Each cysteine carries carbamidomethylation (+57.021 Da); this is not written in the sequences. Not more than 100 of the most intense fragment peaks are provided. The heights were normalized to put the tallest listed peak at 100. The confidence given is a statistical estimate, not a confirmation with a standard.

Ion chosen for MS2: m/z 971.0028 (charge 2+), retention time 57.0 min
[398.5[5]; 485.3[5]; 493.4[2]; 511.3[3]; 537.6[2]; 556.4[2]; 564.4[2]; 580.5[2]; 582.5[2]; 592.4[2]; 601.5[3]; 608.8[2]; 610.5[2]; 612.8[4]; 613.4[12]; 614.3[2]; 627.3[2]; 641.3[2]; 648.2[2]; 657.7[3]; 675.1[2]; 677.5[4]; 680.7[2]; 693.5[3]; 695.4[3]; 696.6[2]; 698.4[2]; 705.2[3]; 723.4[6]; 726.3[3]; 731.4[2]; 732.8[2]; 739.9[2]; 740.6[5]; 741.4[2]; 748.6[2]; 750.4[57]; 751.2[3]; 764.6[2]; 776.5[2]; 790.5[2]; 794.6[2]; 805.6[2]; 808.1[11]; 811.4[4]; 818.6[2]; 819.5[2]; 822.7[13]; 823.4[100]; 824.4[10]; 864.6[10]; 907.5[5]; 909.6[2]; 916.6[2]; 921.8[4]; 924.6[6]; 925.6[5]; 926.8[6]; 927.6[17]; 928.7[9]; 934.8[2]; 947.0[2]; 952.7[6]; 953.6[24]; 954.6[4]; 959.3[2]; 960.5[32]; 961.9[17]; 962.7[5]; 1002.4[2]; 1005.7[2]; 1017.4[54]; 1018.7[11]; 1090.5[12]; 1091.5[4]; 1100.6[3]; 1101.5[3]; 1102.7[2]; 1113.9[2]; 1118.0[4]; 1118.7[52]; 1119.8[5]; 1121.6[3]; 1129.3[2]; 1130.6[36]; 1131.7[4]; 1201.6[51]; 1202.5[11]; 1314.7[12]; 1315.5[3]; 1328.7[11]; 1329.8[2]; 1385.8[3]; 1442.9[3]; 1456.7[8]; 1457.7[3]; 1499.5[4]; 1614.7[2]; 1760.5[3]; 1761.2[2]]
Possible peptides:
1. VNIDGGAIALGHPLGASGCR[+6.0201] (0.99)
Mods: a heavy SILAC label on R20
Elemental formula: C75[13C]6H135N27O26S
Calculated monoisotopic mass: 1939.9994 Da
Precursor mass error: -4.3 ppm
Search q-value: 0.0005
Protein: Acetyl-CoA acetyltransferase, cytosolic (Acat2, Q8CAY6)
Residues: 342-361
Protein's organism: Mus musculus
Observed mass: 1939.991 Da
Order not shown by the fragments: V1-N2, G6-A7, G15-A16, S17-R20
Assigned peaks: {"y4": 485.3, "y6": 613.4, "y7": 726.3, "y8": 823.4, "y9": 960.5, "y10": 1017.4, "y11": 1130.6, "y12": 1201.6, "y12++": 601.5, "y13": 1314.7, "y15": 1442.9, "y16++": 750.4, "y17": 1614.7, "y17++": 808.1, "y18++": 864.6, "b7": 627.3, "b9": 811.4, "b10": 924.6, "b12": 1118.7, "b14": 1328.7, "b16": 1456.7, "b8-NH3": 723.4, "b10-NH3": 907.5, "b12-H2O": 1100.6, "a11": 953.6, "parent-H2O++": 961.9, "y6 iso1": 614.3, "y8 iso1": 824.4, "b12 iso1": 1119.8, "y11 iso1": 1131.7, "y12 iso1": 1202.5, "b14 iso1": 1329.8, "b16 iso1": 1457.7}

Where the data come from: The analysed material came from Mus musculus. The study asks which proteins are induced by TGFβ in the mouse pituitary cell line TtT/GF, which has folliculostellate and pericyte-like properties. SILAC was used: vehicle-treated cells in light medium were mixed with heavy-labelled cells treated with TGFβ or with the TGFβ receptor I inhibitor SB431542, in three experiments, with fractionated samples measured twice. Sample details: strain: TtT/GF; material: cultured cells; silac mix: vehicle (light) and TGFβ (heavy); fraction: fraction 15. The protein sample was treated with trypsin for digestion. Data acquired on LTQ Orbitrap. Low-resolution MS/MS; allow 0.5 m/z on fragment masses.